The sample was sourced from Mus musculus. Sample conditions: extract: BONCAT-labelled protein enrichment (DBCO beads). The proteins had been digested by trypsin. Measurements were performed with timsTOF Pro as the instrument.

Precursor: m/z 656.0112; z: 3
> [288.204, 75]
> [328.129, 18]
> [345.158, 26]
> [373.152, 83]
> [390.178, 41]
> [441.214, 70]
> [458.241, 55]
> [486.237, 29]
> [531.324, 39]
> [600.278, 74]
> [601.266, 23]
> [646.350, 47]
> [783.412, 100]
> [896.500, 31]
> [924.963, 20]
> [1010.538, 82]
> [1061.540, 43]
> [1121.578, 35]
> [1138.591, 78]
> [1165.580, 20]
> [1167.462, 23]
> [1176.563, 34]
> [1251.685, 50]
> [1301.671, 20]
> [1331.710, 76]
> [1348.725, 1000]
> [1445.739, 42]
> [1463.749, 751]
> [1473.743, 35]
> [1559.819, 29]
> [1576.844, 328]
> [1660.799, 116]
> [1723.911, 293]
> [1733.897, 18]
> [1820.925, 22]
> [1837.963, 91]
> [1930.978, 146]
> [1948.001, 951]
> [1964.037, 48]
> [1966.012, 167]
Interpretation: QNFIDPLQNLHDKDLR
Reliability: confident, 99%
Modified residues: none; Calculated mass: 1965.0068 Da; Share of listed intensity explained: 71%; Bond coverage: 13 of 15; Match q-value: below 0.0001; From protein: Endophilin-A1 (Sh3gl2, Q62420); Organism: Mus musculus; Observed mass: 1965.012 Da
Annotated peaks: 288.204 y2, 373.152 b3-NH3, 390.178 b3, 486.237 b4-NH3, 531.324 y4, 600.278 b5-H2O, 601.266 b5-NH3, 646.350 y5, 783.412 y6, 896.500 y7, 1010.538 y8, 1121.578 y9-NH3, 1138.591 y9, 1165.580 b10-H2O, 1251.685 y10, 1331.710 y11-NH3, 1348.725 y11, 1445.739 y12-H2O, 1463.749 y12, 1559.819 y13-NH3, 1576.844 y13, 1660.799 b14-H2O, 1723.911 y14, 1820.925 y15-NH3, 1837.963 y15, 1966.012 prec